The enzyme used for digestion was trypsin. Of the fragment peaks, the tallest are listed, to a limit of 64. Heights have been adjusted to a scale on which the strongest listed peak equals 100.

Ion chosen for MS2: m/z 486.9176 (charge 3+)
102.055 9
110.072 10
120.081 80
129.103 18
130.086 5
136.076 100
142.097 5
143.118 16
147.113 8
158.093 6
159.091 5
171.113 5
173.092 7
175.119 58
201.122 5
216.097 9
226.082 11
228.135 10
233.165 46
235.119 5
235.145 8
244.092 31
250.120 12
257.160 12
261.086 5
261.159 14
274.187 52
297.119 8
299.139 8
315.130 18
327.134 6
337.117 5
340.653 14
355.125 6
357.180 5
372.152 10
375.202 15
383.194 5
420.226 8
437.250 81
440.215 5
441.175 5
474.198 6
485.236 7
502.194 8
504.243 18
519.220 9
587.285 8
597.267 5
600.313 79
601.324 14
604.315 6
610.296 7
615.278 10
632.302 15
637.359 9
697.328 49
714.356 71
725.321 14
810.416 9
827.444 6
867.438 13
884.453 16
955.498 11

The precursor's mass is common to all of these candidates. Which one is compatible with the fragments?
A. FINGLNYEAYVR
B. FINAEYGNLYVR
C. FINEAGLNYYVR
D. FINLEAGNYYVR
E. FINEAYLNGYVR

FINEAGLNYYVR, listed as C.

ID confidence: almost certain
Annotation:
- y1, 175.12
- y2, 274.19
- y3, 437.25
- y4, 600.31
- y5, 714.36
- y6, 827.44
- y7, 884.45
- y8, 955.50
- b2, 261.16
- b3, 375.20
- b4, 504.24
- b6, 632.30
- y1-17, 158.09
- y2-17, 257.16
- y3-17, 420.23
- y5-17, 697.33
- y6-17, 810.42
- y7-17, 867.44
- b6-17, 615.28
- a2, 233.17
- internal GL-28, 143.12
- internal GL, 171.11
- internal NE-28, 216.10
- internal NE-18, 226.08
- internal IN, 228.14
- internal NE, 244.09
- internal NEA-18, 297.12
- internal YY-28, 299.14
- internal NEA, 315.13
- internal YY, 327.13
- internal NEAG, 372.15
- internal NYY, 441.18
- Imm-E, 102.06
- Imm-F, 120.08
- Imm-Y, 136.08